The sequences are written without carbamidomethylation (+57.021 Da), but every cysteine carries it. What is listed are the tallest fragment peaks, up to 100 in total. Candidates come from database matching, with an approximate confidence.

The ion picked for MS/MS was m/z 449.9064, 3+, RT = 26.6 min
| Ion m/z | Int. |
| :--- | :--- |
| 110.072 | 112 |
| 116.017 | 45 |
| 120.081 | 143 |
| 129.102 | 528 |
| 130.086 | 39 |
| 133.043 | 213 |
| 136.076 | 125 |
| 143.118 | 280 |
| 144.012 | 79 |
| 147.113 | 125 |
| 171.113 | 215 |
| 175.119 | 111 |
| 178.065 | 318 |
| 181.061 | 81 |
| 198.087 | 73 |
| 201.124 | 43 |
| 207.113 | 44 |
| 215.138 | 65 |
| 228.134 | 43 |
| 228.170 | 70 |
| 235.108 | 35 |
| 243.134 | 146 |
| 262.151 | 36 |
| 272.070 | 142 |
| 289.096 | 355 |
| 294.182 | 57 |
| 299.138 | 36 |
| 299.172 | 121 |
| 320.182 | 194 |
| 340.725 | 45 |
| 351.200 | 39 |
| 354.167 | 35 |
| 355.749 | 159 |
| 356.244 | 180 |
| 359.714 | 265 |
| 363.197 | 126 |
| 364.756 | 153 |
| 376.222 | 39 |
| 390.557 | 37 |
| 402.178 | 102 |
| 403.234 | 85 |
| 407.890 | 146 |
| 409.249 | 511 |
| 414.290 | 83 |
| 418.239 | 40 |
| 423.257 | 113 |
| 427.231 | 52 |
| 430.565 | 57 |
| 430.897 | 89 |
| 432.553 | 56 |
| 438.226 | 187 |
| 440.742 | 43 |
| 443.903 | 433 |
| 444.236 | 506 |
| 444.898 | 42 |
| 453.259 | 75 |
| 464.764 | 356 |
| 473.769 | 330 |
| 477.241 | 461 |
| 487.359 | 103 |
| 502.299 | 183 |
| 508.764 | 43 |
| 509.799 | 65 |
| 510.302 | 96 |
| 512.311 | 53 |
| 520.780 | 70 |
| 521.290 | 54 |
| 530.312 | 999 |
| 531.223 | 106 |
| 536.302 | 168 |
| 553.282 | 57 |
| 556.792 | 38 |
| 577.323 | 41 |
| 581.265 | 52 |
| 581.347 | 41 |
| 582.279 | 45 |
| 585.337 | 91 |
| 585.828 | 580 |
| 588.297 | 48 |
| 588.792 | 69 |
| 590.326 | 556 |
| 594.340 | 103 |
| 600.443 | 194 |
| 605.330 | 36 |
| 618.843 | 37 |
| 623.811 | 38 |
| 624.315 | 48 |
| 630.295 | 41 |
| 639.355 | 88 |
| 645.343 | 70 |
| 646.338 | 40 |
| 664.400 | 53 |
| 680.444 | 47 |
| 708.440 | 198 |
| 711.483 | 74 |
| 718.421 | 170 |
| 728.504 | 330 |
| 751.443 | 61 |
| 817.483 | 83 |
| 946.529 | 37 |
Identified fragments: y1 +R (175.119); y2 +S (262.151); y3 +T (363.197); y4 +N (477.241); y5 +L (590.326); y6 +K (718.421); y6^2+ (359.714); y7 +V (817.483); y7^2+ (409.249); y8 +E (946.529); y8^2+ (473.769); y9^2+ +L (530.312); y10^2+ +Q (594.340); b2 +CQ (289.096); b3 +L (402.178); b4 +E (531.223); b5 +V (630.295); y6-NH3^2+ (351.200); y8-H2O^2+ (464.764); y10-H2O^2+ (585.337); y10-NH3^2+ (585.828); b2-NH3 (272.070); b7-H2O^2+ (427.231); a1 (133.043); prec-H2O^3+ (443.903); int(LE-CO) (215.138); int(LN) (228.134); int(VK) (228.170); int(LE) (243.134); prec-H2O^3+ isotope (444.236)
Candidate: CQLEVKLNTSR - firm
Formula: C55H98N18O19S
Theoretical neutral mass: 1346.6976 Da

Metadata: Conditions of this sample: run type: standard. Ions fragmented via HCD. Source: synthetic peptides.